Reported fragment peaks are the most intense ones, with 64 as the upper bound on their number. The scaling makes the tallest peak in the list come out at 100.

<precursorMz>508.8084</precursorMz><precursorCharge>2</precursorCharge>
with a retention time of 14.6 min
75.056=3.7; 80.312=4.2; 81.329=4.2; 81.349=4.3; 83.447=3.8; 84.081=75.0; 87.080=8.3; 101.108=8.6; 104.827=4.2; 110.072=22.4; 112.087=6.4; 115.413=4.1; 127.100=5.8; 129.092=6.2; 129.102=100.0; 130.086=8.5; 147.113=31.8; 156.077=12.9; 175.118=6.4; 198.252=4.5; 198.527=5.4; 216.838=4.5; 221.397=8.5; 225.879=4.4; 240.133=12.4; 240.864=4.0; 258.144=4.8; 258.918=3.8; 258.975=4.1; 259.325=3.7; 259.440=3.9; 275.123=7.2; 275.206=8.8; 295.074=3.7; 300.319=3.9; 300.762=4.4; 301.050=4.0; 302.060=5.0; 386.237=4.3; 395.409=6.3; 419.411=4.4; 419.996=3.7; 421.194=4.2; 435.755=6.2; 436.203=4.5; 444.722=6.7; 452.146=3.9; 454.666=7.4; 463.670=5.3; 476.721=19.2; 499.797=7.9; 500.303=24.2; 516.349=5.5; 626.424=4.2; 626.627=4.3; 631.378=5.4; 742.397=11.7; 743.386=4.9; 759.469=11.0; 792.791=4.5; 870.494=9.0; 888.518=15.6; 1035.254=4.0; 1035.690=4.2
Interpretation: KAVSDQLKK
Estimated probability: 95%
Lower-ranked matches: n/a
Formula: C44H81N13O14
Calculated mass: 1015.6026 Da
Explained intensity: 55%
Bonds covered: 5 of 8
Precursor neutral mass: 1015.602 Da
Order not fixed by the main ion series: A2-S4, Q6-L7
Fragment ions:
m/z 147.11: y1+
m/z 275.21: y2+
m/z 516.35: y4+
m/z 631.38: y5+
m/z 888.52: y8+
m/z 386.24: b4+
m/z 742.40: b7+
m/z 870.49: b8+
m/z 435.76: b8++
m/z 129.10: y1-H2O+
m/z 130.09: y1-NH3+
m/z 101.11: a1+
m/z 499.80: parent-H2O++
m/z 500.30: parent-NH3++
m/z 240.13: AVS-H2O internal
m/z 258.14: AVS internal
m/z 84.08: imm K-NH3

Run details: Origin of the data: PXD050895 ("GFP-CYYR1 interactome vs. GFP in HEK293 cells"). The sample was taken from Homo sapiens. Recorded for this sample: strain: HEK293; material: cell lysate; extract: GFP-Trap affinity pull-down. Digestion enzyme: trypsin. Acquired on Q Exactive HF-X with HCD.